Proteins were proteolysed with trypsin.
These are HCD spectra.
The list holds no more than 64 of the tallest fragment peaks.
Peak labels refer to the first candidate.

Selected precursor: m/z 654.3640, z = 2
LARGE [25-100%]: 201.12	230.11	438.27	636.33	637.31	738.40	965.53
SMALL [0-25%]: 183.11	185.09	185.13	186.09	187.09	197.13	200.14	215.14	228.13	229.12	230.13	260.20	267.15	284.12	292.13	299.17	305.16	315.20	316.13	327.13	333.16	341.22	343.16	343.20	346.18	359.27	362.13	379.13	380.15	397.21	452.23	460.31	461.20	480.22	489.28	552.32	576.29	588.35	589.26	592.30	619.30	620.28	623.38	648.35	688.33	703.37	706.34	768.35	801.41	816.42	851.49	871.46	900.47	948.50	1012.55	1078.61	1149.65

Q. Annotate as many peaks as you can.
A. 260.20: y2 +IK, 359.27: y3 +V, 460.31: y4 +T, 623.38: y5 +Y, 738.40: y6 +D, 851.49: y7 +L, 965.53: y8 +N, 1078.61: y9 +I, 1149.65: y10 +A, 230.11: b3 +SAA, 343.20: b4 +I, 948.50: y8-NH3, 552.32: b6-H2O, 315.20: a4, 299.17: internal AIN, 341.22: internal INL, 343.16: internal NLD, 362.13: internal DYT-H2O, 380.15: internal DYT

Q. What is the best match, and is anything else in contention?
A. SAAINLDYTVIK
Probability: 99%

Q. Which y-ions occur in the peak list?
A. y2, y3, y4, y5, y6, y7, y8, y9 and y10.

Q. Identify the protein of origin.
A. Multidrug resistance protein, AcrA/AcrE family (CT1288, Q8KCW9), residues 169 to 180.